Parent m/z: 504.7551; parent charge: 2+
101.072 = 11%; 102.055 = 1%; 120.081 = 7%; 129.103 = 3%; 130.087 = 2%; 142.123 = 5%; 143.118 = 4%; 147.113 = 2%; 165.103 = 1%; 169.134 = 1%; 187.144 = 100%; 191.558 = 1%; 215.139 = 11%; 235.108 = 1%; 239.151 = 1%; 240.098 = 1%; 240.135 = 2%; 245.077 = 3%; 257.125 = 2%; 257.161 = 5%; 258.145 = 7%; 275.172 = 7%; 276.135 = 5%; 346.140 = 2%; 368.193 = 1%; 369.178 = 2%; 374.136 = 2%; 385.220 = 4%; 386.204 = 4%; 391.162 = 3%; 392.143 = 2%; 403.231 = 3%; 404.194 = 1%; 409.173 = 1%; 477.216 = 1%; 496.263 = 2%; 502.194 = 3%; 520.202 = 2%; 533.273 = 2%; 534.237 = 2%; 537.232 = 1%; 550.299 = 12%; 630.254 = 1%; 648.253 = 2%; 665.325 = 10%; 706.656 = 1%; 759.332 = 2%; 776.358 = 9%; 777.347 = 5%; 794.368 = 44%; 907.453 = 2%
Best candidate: TIEDFQQK
Estimated confidence: high, 99%
Precursor error: +3.2 ppm
Protein's organism: Homo sapiens
Observed mass: 1007.496 Da
Ions assigned: y1 = 147.113, y2 = 275.172, y3 = 403.231, y4 = 550.299, y5 = 665.325, y6 = 794.368, y7 = 907.453, b2 = 215.139, y1-H2O = 129.103, y1-NH3 = 130.087, y2-H2O = 257.161, y2-NH3 = 258.145, y3-H2O = 385.220, y3-NH3 = 386.204, y4-NH3 = 533.273, y6-H2O = 776.358, y6-NH3 = 777.347, a2 = 187.144, int(ED) = 245.077, int(QQ) = 257.125, int(FQ) = 276.135, int(EDF-H2O) = 374.136, int(DFQ) = 391.162, int(EDF) = 392.143, int(FQQ) = 404.194, int(EDFQ) = 520.202, Q immonium = 101.072, E immonium = 102.055, F immonium = 120.081

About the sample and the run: Sample species: Homo sapiens. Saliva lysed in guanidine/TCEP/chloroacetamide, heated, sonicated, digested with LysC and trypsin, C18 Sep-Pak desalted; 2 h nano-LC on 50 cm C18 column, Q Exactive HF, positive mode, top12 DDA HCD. Sample details: material: stimulated saliva; extract: LysC and trypsin digest; method: nano-LC C18 reversed phase, Q Exactive HF, top12 DDA HCD. enzyme=trypsin. Ions fragmented via HCD.